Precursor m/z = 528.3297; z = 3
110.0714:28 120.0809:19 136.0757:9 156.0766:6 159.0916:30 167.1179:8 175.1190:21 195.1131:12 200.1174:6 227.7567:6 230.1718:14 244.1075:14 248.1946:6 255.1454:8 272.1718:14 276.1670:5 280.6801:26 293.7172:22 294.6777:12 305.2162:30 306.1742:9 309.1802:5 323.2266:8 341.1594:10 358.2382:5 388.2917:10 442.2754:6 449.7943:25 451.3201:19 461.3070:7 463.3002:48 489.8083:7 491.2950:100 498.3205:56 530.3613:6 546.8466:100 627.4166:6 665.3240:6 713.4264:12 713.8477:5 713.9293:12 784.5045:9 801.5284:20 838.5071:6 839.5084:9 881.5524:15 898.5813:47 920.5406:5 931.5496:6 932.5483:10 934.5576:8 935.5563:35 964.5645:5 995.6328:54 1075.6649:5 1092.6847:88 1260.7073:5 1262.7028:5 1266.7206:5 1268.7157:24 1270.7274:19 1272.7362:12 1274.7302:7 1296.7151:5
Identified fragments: 175.1190 (y1+), 272.1718 (y2+), 801.5284 (y4+), 898.5813 (y5+), 449.7943 (y5++), 995.6328 (y6+), 498.3205 (y6++), 1092.6847 (y7+), 546.8466 (y7++), 491.2950 (b1+), 255.1454 (y2-NH3+), 784.5045 (y4-NH3+), 881.5524 (y5-NH3+), 489.8083 (y6-NH3++), 1075.6649 (y7-NH3+), 463.3002 (a1+), 167.1179 (int(PP-CO)), 195.1131 (int(PP)), 530.3613 (int(PK[TMTpro])), 627.4166 (int(PPK[TMTpro])), 159.0916 (immonium W), 305.2162 (intact tag)
Assignment: [TMTpro]-WPPPPK[TMTpro]PR
Certainty: 0.99
Mods: a TMTpro tag on the N-terminus and a TMTpro tag on K6 | Formula: C64[13C]14H121N15[15N]4O15 | Calculated mass: 1581.9641 Da | Cleavages seen: 6 of 7 | Protein: Sentrin-specific protease 3 (SENP3, Q9H4L4) | Residues: 34-41 | Precursor neutral mass: 1581.967 Da | Order taken from the database: P5-K6

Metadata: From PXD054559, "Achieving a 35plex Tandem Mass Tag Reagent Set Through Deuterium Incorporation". The sample was prepared from Homo sapiens. Conditions of this sample: material: cells. The protein sample was treated with trypsin for digestion. How were the ions fragmented? By HCD.